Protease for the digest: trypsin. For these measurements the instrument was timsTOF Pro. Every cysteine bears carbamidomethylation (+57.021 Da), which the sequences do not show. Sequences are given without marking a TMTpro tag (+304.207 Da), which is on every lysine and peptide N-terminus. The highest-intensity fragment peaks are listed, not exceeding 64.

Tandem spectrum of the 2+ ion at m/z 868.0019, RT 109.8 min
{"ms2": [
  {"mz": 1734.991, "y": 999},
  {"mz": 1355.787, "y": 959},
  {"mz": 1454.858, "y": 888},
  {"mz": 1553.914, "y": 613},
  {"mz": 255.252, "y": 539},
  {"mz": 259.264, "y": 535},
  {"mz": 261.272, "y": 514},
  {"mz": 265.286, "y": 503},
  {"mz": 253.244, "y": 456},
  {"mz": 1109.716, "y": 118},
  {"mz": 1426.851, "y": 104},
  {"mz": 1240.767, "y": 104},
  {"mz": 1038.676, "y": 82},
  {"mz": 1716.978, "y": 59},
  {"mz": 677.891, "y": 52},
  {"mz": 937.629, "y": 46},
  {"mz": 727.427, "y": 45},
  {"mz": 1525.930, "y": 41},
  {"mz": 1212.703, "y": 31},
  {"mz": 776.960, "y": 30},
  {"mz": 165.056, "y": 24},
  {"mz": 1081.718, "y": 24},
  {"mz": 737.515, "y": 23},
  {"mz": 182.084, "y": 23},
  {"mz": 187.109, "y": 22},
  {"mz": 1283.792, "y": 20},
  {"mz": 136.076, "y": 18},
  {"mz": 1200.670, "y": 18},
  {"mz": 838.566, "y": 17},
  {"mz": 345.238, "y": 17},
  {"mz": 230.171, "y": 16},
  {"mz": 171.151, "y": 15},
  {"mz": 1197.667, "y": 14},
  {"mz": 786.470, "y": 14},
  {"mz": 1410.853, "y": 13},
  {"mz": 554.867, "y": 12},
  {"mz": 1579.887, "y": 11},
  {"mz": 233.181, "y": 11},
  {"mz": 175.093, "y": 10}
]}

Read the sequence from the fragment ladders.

The precursor m/z of 868.0019 at charge 2+ translates to a neutral mass of 1733.989 Da.

b ladder, read from the N-terminal end, beginning with a proton (1.007):
b1 737.515: +736.508 = K(+304.21) with the terminal +304.21
b2 838.566: +101.051 = T
b3 937.629: +99.063 = V
b4 1038.676: +101.047 = T
b5 1109.716: +71.040 = A
b6 1240.767: +131.051 = M
b7 1355.787: +115.020 = D
b8 1454.858: +99.071 = V
b9 1553.914: +99.056 = V
MH+ - H2O - last b ion: 163.07 = Y

The matching peptide is KTVTAMDVVY; 1733.988 Da is its calculated mass.

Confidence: very high
Labelled peaks: immonium Y at 136.076 | y1 at 182.084 | b1 at 737.515 | b2 at 838.566 | b3 at 937.629 | b4 at 1038.676 | a5 at 1081.718 | b5 at 1109.716 | b6 at 1240.767 | b7 at 1355.787 | a8 at 1426.851 | b8 at 1454.858 | a9 at 1525.930 | b9 at 1553.914 | parent at 1734.991